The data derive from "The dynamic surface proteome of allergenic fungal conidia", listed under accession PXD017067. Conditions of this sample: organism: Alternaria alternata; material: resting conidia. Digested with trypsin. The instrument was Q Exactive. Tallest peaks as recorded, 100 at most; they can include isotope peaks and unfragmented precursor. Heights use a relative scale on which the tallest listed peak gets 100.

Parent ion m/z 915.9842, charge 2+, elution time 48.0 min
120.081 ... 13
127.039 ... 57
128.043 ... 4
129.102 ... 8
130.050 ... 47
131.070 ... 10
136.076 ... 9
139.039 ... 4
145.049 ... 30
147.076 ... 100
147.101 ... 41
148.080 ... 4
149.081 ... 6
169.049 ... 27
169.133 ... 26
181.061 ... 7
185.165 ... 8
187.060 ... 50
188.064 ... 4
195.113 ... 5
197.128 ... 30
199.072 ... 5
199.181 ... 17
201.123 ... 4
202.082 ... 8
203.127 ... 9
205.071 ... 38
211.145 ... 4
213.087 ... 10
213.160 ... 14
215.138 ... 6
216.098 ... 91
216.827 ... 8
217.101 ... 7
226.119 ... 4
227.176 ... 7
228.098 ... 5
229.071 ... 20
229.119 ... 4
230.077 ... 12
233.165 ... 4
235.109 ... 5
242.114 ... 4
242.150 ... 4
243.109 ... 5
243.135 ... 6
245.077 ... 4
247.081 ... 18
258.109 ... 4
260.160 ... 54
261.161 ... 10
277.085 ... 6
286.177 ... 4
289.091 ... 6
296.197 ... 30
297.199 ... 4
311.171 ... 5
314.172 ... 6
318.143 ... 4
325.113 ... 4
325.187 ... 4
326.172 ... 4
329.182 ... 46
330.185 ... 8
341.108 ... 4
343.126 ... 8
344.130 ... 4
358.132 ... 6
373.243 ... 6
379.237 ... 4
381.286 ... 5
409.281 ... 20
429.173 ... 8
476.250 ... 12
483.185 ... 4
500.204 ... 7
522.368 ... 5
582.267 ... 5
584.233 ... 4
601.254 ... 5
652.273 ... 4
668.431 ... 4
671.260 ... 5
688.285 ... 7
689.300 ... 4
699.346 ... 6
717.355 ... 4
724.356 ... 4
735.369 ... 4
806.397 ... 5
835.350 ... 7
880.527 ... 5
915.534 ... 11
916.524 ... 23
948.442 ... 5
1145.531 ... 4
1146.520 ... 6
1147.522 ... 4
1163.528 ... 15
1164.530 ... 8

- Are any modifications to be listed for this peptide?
  None.

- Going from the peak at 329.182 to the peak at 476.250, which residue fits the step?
  The step is 147.068; phenylalanine (F) has residue mass 147.068 and matches it.

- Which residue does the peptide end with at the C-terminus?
  Q (glutamine).

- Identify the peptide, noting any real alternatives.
  1. SQIFSTAADNQPVVLIQ, 99%

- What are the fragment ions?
  y1 (147.076); y2 (260.160); y3 (373.243); y6 (668.431); b2 (216.098); b3 (329.182); b4 (476.250); b7 (735.369); b8 (806.397); b11 (1163.528); y1-NH3 (130.050); y2-H2O (242.150); y2-NH3 (243.135); b2-NH3 (199.072); b3-H2O (311.171); b7-H2O (717.355); b11-H2O (1145.531); int. AAD (258.109); int. PVV (296.197); int. QPV (325.187); int. PVVL (409.281); int. ADNQ (429.173); int. PVVLI (522.368); immonium F (120.081); y1 isotope (148.080); b2 isotope (217.101); y2 isotope (261.161); int. PVV isotope (297.199); b3 isotope (330.185); b11 isotope (1164.530)

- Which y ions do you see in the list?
  y1, y2, y3 and y6.